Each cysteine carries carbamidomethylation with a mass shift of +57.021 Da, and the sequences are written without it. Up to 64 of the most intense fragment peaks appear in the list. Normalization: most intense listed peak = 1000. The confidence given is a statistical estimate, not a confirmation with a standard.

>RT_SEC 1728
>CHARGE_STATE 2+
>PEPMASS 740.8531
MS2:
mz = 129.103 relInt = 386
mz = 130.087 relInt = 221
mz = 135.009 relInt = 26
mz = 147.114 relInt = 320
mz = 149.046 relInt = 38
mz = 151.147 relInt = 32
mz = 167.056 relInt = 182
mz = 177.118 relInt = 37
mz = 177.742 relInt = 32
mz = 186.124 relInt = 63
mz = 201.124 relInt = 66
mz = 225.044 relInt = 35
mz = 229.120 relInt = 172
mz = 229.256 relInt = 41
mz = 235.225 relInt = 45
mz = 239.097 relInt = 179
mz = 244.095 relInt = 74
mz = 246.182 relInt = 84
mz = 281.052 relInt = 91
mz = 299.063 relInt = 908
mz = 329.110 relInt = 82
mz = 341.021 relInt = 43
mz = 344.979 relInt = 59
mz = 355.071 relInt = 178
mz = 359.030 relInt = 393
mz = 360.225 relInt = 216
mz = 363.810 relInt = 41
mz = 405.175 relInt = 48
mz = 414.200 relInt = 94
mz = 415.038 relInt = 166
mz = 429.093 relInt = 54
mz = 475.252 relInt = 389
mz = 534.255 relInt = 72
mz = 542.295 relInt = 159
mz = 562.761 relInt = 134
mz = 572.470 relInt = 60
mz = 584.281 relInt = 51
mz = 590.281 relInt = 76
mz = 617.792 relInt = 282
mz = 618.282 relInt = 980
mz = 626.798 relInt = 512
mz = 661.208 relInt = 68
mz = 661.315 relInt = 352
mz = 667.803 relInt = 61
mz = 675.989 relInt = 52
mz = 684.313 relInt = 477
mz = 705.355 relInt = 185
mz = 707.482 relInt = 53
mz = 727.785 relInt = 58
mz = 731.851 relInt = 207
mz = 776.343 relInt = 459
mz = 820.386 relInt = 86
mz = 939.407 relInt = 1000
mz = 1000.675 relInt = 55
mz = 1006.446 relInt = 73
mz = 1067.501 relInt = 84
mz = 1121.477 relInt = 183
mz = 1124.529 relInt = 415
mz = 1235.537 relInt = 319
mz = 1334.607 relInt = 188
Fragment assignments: y1 147.114 | y2 246.182 | y3 360.225 | y4 475.252 | y5 590.281 | y6 661.315 | y7 776.343 | y8 939.407 | y9 1067.501 | y9²⁺ 534.255 | y10 1124.529 | y10²⁺ 562.761 | y11²⁺ 626.798 | y12²⁺ 684.313 | b2 229.120 | b4 414.200 | b5 542.295 | b6 705.355 | b7 820.386 | b9 1006.446 | b10 1121.477 | b11 1235.537 | b12 1334.607 | b12²⁺ 667.803 | y1-H2O 129.103 | y1-NH3 130.087 | y11-H2O²⁺ 617.792 | y11-NH3²⁺ 618.282 | a2 201.124 | precursor-H2O²⁺ 731.851 | internal GK 186.124 | internal DQ 244.095
First choice: LDQGKYDADDNVK [confident]
Molecular formula: C62H97N17O25; Theoretical neutral mass: 1479.6842 Da; Precursor error: +5.1 ppm; Bonds covered: 12 of 12; Neutral mass: 1479.692 Da

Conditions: Sample species: Homo sapiens. Fragmentation was carried out by HCD.